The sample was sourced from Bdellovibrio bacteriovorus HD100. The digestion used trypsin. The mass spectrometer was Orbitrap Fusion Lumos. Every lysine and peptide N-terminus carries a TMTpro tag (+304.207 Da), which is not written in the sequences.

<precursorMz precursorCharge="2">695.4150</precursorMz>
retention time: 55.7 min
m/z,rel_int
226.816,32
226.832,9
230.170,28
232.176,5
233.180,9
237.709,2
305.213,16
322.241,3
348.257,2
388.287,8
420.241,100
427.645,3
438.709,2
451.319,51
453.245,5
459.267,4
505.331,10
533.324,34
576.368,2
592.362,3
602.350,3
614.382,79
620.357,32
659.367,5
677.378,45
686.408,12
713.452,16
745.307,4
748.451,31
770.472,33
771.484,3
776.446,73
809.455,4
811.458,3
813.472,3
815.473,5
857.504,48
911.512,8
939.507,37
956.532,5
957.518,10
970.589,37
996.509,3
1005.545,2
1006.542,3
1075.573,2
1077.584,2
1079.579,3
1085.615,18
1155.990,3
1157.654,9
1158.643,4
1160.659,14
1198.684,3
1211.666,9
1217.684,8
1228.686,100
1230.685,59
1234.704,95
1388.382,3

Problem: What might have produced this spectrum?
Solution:
  DISGVYK | near certain

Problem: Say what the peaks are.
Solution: 420.241 b1; 614.382 y2; 776.446 b5; 451.319 y1; 857.504 y5; 677.378 b4; 939.507 b6; 970.589 y6; 533.324 b2; 770.472 y4; 620.357 b3; 748.451 a5; 305.213 tag ion; 713.452 y3; 686.408 p-H2O++; 505.331 a2; 911.512 a6; 659.367 b4-H2O; 602.350 b3-H2O; 592.362 a3

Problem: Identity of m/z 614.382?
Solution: The signal at m/z 614.382 is annotated y2: the last 2 residues (YK), charge 1+.

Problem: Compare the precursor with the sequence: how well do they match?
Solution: The calculated m/z is 695.4153, so the error is -0.4 ppm.

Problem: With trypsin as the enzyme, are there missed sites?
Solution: It has none.

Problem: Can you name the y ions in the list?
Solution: y1, y2, y3, y4, y5 and y6.